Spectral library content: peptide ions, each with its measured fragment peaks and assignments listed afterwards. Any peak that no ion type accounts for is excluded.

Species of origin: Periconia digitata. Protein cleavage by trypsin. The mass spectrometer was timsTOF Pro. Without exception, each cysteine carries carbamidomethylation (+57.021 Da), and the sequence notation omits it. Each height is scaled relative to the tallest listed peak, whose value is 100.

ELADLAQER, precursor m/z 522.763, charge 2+
    215.134	1 a2
    286.146	2 y2-H2O
    296.163	2 b3-H2O
    304.156	2 y2
    411.182	9 b4-H2O
    432.216	6 y3
    458.241	4 y8 2+
    486.236	4 y4-NH3
    503.251	45 y4
    542.280	2 b5
    616.339	25 y5
    713.345	3 y6-H2O
    731.364	51 y6
    784.379	2 y7-H2O
    785.391	5 y7-NH3
    802.397	100 y7
Estimated confidence: high, 99%

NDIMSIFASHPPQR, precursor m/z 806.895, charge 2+
    400.232	1 y3
    497.277	11 y4
    543.213	2 b5-H2O
    634.342	2 y5
    635.821	1 y11 2+
    674.313	2 b6
    792.401	5 y7
    939.471	12 y8
    979.454	1 b9
    1052.559	3 y9
    1098.488	4 b10-H2O
    1116.522	2 b10
    1139.598	10 y10
    1270.622	2 y11
    1612.781	100 p
Estimated confidence: high, 99%